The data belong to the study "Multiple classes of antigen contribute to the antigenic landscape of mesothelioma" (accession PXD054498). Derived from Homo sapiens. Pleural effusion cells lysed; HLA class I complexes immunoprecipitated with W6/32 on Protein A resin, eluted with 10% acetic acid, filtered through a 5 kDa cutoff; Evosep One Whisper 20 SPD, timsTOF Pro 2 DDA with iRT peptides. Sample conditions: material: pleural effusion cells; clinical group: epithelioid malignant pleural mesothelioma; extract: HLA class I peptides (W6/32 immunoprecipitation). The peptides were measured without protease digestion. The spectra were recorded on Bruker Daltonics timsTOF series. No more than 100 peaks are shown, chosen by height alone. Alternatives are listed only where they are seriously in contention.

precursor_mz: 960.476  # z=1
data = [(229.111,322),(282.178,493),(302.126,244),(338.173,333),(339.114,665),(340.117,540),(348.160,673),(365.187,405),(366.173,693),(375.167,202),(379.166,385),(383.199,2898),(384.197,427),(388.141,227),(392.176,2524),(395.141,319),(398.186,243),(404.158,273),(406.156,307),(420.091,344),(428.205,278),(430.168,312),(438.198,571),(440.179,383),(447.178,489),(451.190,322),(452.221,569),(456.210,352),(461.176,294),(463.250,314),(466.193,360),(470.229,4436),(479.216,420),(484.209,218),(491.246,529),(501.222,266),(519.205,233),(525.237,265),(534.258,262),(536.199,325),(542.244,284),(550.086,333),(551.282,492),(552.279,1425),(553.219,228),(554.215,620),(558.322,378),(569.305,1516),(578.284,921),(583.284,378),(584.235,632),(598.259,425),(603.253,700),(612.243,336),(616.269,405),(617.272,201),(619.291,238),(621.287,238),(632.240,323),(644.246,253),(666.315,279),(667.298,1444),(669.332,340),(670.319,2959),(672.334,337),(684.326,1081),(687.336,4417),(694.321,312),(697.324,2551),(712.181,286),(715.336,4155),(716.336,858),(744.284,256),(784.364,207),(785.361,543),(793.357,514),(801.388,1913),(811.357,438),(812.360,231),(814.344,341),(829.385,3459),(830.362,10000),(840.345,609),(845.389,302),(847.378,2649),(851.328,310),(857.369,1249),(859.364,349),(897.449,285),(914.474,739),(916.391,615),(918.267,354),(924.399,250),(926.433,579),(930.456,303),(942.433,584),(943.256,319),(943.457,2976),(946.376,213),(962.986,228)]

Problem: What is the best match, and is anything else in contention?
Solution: IYDVSHNI, secure

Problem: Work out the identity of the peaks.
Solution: 830.36 y(7)-NH3, 470.23 y(4), 687.34 a(6), 715.34 b(6), 829.39 b(7), 943.46 prec-NH3, 383.20 y(3), 847.38 y(7), 697.32 b(6)-H2O, 392.18 b(3), 801.39 a(7), 569.31 y(5), 667.30 y(6)-NH3, 552.28 y(5)-NH3, 684.33 y(6), 578.28 b(5), 716.34 b(6) isotope, 942.43 prec-H2O, 452.22 y(4)-H2O, 491.25 b(4), 551.28 y(5)-H2O, 811.36 b(7)-H2O, 384.20 y(3) isotope, 365.19 y(3)-H2O, 463.25 a(4), 666.32 y(6)-H2O, 812.36 b(7)-H2O isotope